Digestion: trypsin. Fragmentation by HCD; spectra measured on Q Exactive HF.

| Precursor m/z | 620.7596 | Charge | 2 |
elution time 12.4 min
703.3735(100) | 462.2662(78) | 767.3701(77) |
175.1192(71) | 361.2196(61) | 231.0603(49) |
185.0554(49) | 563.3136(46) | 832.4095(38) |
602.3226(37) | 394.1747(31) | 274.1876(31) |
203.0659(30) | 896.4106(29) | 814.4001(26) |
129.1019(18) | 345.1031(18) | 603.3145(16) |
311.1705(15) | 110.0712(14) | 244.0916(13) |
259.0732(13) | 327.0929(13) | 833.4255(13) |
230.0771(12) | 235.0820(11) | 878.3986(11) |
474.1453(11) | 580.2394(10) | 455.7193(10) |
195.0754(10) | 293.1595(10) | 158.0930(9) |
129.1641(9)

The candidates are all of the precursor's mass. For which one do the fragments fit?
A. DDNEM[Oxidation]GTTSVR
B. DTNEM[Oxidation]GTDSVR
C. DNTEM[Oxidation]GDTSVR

Result: A, DDNEM[Oxidation]GTTSVR. b and y ions matched: 10 for A, 3 for B and 5 for C.

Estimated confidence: very high, 98%
Assigned peaks: {"175.1192": "y1", "274.1876": "y2", "361.2196": "y3", "462.2662": "y4", "563.3136": "y5", "767.3701": "y7", "896.4106": "y8", "231.0603": "b2", "345.1031": "b3", "474.1453": "b4", "158.0930": "y1-NH3", "602.3226": "y6-H2O", "603.3145": "y6-NH3", "703.3735": "y7-CH4SO", "832.4095": "y8-CH4SO", "878.3986": "y8-H2O", "327.0929": "b3-H2O", "203.0659": "a2", "230.0771": "internal DN", "244.0916": "internal NE"}